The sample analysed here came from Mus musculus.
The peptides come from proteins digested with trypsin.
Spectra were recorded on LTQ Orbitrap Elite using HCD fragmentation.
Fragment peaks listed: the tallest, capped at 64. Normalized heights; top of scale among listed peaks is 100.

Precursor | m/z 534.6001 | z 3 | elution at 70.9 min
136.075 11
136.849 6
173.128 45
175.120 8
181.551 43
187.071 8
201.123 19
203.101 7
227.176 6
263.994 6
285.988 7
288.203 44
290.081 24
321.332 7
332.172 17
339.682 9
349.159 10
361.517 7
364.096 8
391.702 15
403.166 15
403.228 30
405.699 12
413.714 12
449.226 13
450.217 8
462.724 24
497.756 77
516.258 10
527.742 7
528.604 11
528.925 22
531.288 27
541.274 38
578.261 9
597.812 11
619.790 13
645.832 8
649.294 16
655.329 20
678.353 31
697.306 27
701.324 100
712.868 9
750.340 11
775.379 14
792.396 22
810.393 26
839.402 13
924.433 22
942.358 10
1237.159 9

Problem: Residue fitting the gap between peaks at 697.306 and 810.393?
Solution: Measured gap 113.087 versus residue mass 113.084: a match to leucine or isoleucine (L/I).

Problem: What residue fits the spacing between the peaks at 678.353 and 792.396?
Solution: A gap of 114.043 fits asparagine (N), residue mass 114.043.

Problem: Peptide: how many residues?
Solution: It contains 13 residues.

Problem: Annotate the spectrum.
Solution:
- 288.20: y2
- 678.35: y5
- 403.23: y3
- 531.29: y4
- 697.31: b6
- 810.39: b7
- 462.72: b8²⁺
- 792.40: y6
- 924.43: b8
- 528.93: precursor-NH3³⁺
- 775.38: y6-NH3
- 405.70: b7²⁺
- 349.16: b6²⁺
- 339.68: y5²⁺
- 712.87: y12-NH3²⁺
- 175.12: y1
- 527.74: b9-NH3²⁺

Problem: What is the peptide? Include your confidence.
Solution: C[+57.0215]PRPEGLNFQDLR
How sure: confident

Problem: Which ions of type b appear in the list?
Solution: b6, b7 and b8.

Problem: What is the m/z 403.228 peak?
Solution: For m/z 403.228, the assignment is y3: the last 3 residues (DLR), charge 1+.